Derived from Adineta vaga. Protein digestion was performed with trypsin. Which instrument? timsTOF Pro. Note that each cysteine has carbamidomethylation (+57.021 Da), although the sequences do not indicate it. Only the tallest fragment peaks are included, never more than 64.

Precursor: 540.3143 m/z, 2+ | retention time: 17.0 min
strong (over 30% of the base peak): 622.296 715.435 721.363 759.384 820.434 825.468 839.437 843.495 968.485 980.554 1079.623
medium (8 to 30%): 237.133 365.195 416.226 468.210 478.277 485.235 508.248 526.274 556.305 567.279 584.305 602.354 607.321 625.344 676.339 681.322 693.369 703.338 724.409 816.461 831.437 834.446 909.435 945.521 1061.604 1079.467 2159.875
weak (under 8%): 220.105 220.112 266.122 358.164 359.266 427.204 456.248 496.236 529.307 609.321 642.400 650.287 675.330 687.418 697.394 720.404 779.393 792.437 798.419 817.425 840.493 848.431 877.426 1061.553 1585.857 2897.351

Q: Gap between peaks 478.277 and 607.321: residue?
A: A residue mass of 129.043, that of glutamate (E), matches the observed gap of 129.044.

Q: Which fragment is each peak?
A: 359.266 y(3); 602.354 y(5); 715.435 y(6); 843.495 y(7); 980.554 y(8); 237.133 b(2); 365.195 b(3); 478.277 b(4); 607.321 b(5); 721.363 b(6); 820.434 b(7); 693.369 a(6); 792.437 a(7); 1079.623 p; 456.248 internal IENV; 485.235 internal QIEN; 508.248 internal HQIE

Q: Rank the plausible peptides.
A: VHQIENVIK (99%)